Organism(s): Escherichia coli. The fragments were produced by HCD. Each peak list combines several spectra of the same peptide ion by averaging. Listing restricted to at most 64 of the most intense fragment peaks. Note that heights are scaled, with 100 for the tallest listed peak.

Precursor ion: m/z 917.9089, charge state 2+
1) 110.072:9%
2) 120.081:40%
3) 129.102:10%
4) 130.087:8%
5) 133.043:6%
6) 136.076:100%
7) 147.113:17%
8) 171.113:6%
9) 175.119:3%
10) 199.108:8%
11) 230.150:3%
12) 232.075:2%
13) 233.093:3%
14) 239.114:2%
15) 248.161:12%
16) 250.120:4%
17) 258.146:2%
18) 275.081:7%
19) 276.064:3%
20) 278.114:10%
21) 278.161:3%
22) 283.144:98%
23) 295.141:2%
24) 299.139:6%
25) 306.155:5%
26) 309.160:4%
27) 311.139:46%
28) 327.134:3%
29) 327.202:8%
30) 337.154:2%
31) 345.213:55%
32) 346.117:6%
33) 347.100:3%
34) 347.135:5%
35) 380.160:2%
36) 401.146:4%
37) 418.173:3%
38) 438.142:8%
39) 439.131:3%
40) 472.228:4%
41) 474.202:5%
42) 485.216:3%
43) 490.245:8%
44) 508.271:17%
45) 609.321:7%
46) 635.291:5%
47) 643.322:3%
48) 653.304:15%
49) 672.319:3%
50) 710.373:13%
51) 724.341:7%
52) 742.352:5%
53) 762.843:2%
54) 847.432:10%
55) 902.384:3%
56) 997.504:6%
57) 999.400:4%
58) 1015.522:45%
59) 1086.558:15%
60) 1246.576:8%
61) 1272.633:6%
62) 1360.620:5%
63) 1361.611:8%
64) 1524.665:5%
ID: FYYN(+0.98)C(+57.02)APAHTTYPTK (99%)
Modified residues: deamidation on N4 and carbamidomethylation on C5
Theoretical neutral mass: 1833.8032 Da
Intensity explained: 77%
Backbone bonds with an ion: 10 of 14
Source protein: 4-deoxy-L-threo-5-hexosulose-uronate ketol-isomerase (kduI, Q46938)
Location: 126-140
Organism: Escherichia coli
Order not fixed by the main ion series: F1-Y2, N4-C5, P7-A8, T11-Y12
Assigned peaks: 110.072 is imm(H), 120.081 is imm(F), 129.102 is y1-H2O, 130.087 is y1-NH3, 133.043 is imm(C(cam)), 136.076 is imm(Y), 147.113 is y1, 171.113 is PT-CO internal, 199.108 is PT internal, 230.150 is y2-H2O, 232.075 is C(+57.02)A internal, 239.114 is HT internal, 248.161 is y2, 276.064 is N(+0.98)C(+57.02) internal, 283.144 is a2, 299.139 is YY-CO internal, 306.155 is PAH internal, 311.139 is b2, 327.134 is YY internal, 327.202 is y3-H2O, 345.213 is y3, 347.100 is N(+0.98)C(+57.02)A internal, 439.131 is YN(+0.98)C(+57.02) internal, 474.202 is b3, 609.321 is y5, 710.373 is y6, 762.843 is y13^2, 847.432 is y7, 997.504 is y9-H2O, 1015.522 is y9, 1086.558 is y10, 1361.611 is y12